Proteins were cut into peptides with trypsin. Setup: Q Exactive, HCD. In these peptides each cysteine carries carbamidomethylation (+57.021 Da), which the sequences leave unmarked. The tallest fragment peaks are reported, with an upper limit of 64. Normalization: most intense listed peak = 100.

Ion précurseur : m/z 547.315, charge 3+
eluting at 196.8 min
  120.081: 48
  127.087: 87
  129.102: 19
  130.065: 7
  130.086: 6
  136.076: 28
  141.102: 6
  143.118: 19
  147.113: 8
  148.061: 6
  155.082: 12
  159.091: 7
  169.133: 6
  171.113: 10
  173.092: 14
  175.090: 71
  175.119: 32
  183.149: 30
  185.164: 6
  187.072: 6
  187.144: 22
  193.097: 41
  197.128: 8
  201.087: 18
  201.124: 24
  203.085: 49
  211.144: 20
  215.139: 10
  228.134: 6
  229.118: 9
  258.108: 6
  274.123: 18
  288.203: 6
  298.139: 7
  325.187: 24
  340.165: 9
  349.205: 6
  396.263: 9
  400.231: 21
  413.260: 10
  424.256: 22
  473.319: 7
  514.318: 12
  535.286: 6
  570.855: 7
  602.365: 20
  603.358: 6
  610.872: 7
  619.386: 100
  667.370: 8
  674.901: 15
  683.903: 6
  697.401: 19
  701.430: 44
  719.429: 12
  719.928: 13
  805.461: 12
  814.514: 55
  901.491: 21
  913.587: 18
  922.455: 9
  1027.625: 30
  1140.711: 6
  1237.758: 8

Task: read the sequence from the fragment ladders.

The precursor's neutral mass is 1638.923 Da, given m/z 547.315 and charge 3+.

y ladder, starting at 19.018 for water plus a proton, read from the C-terminus:
y1 175.119: +156.101 = R
y 473.319: +298.200 = an open gap
y 602.365: +129.046 = E
y 701.430: +99.065 = V
y 814.514: +113.084 = L/I
y 913.587: +99.073 = V
y 1027.625: +114.038 = N
y 1140.711: +113.086 = L/I
y 1237.758: +97.047 = P
Subtract the last y ion from the whole peptide (MH+): 402.17 = an open gap

In the b series, reading runs from the N-terminus and begins at a proton (1.007):
b2 203.085: +202.078 = a gap, perhaps A + M, or D + S, or T + T
b3 274.123: +71.038 = A

Joining the ladders at b 274.123 and y 1237.758: 129.06 = E

These singly charged ions give only part of the sequence: {202.078}AEPLNVLVE{298.200}R. Any L could be I.

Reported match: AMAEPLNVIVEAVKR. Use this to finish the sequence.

202.078 Da is AM, whose residues add up to 202.078.
298.200 Da is AVK, whose residues add up to 298.200.
Peptide mass: 1638.913 Da (calculated).

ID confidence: 99%
Fragment annotation: y11 2+ at 619.386 | a2 at 175.090 | y7 at 814.514 | b2 at 203.085 | y6 at 701.430 | y1 at 175.119 | internal-PL-CO at 183.149 | y9 at 1027.625 | internal-PLN at 325.187 | internal-VE-CO at 201.124 | internal-PLNV at 424.256 | y5 at 602.365 | internal-PL at 211.144 | internal-AV-CO at 143.118 | b3 at 274.123 | internal-AE at 201.087 | y8 at 913.587 | y12-H2O 2+ at 674.901 | internal-AE-CO at 173.092 | y13 2+ isotope at 719.928 | y9 2+ at 514.318 | y13 2+ at 719.429 | internal-AV at 171.113 | internal-VE at 229.118 | y11 at 1237.758 | y4 at 473.319 | y10 2+ at 570.855 | internal-AEP at 298.139 | y11-NH3 2+ at 610.872 | y12 2+ at 683.903 | y10 at 1140.711 | internal-LN at 228.134